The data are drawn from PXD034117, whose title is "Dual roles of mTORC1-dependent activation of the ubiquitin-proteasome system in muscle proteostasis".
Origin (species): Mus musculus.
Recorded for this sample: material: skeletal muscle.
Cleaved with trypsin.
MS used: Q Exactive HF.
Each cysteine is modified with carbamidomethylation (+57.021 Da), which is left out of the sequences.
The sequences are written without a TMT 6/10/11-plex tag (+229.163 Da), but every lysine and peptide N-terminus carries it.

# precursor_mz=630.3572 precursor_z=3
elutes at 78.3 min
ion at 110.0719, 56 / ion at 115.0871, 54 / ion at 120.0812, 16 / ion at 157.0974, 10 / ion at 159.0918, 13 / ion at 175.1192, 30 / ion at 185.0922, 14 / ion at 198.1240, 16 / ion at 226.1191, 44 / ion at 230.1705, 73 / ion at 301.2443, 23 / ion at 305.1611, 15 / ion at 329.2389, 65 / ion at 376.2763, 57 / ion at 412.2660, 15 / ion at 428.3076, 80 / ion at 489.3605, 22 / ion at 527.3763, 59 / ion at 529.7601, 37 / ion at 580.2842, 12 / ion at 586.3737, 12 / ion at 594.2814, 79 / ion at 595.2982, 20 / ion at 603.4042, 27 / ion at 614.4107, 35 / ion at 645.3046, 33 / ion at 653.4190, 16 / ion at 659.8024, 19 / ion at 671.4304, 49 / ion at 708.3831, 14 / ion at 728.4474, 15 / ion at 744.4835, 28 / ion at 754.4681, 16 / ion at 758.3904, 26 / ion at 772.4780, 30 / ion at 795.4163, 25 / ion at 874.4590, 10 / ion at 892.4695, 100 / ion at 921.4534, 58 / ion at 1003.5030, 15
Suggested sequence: VVVSGTPQPSLSWFR
Certainty: secure
PTMs: only the fixed ones
Elemental formula: C85[13C]4H138N21[15N]O23
Calculated mass: 1888.0410 Da
Intensity explained: 61%
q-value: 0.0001
Neutral mass: 1888.050 Da
Order not shown by the fragments: P7-Q8, S12-F14
Ions assigned: 120.0812 (imm. F), 157.0974 (int. PS-CO), 159.0918 (imm. W), 175.1192 (y1), 185.0922 (int. PS), 198.1240 (int. PQ-CO), 226.1191 (int. PQ), 230.1705 (whole tag), 301.2443 (a1), 305.1611 (y2-NH3), 329.2389 (b1), 428.3076 (b2), 527.3763 (b3), 595.2982 (y4), 614.4107 (b4), 653.4190 (b5-H2O), 671.4304 (b5), 708.3831 (y5), 744.4835 (a6), 754.4681 (b6-H2O), 772.4780 (b6), 795.4163 (y6), 874.4590 (y7-H2O), 892.4695 (y7), 1003.5030 (y8-NH3)